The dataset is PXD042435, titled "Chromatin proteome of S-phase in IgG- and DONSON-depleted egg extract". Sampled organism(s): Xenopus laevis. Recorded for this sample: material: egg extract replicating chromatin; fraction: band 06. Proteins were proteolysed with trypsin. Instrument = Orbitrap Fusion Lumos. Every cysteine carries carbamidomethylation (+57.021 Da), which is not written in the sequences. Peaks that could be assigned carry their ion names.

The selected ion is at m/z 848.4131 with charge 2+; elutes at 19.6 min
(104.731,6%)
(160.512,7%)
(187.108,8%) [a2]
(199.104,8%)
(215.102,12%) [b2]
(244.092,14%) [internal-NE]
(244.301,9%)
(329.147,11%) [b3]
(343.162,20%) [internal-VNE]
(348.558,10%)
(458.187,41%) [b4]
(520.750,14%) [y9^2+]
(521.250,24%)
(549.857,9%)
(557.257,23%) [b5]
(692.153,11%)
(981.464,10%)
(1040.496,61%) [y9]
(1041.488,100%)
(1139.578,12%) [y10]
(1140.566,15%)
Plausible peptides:
1) DVNEVVPPTPETQDR (prob. 90%)
PTMs: none
Theoretical neutral mass: 1694.8111 Da
Precursor error: +0.3 ppm